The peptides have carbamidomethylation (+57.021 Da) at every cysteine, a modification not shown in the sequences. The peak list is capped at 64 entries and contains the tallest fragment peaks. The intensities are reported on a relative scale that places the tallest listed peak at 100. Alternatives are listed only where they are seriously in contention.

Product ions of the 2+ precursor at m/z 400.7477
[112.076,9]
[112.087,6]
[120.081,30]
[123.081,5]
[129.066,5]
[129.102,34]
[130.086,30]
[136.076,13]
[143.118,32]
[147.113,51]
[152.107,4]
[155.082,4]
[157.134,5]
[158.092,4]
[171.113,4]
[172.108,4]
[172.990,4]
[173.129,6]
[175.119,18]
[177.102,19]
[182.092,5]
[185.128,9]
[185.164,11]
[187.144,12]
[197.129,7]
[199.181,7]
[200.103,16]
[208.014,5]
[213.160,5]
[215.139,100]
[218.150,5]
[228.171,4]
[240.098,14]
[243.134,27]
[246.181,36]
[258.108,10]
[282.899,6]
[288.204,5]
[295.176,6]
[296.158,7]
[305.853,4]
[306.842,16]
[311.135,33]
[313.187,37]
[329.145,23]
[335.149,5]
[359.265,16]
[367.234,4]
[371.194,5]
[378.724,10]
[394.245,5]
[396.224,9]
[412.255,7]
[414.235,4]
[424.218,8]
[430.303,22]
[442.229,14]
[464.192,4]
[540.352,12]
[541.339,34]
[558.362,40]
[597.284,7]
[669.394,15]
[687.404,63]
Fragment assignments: y1 = 147.113, y2 = 246.181, y3 = 359.265, y4 = 430.303, y5 = 558.362, y6 = 687.404, b2 = 243.134, b3 = 371.194, b4 = 442.229, y1-H2O = 129.102, y1-NH3 = 130.086, y2-H2O = 228.171, y5-NH3 = 541.339, y6-H2O = 669.394, b4-H2O = 424.218, a2 = 215.139, a4 = 414.235, internal AL-CO = 157.134, internal QA-CO = 172.108, internal AL = 185.128, internal LV-CO = 185.164, internal QA = 200.103, internal LV = 213.160, internal EQ-H2O = 240.098, internal EQ = 258.108, internal EQA-H2O = 311.135, internal QAL = 313.187, internal EQA = 329.145, internal QALV = 412.255
Rank 1: LEQALVK
Reliability: 0.99
Other candidates: none
Formula: C36H65N9O11
Explained intensity: 69%
Backbone bonds with an ion: 6 of 6
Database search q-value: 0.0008
Species: Synechococcus elongatus
Precursor neutral mass: 799.481 Da

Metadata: Taxon: Synechococcus elongatus PCC 7942 = FACHB-805. Proteolysis was carried out with trypsin. Measurements were performed with Q Exactive as the instrument. These are deconvoluted peaks, so an ion of higher charge, the precursor included, can appear at its 1+ m/z.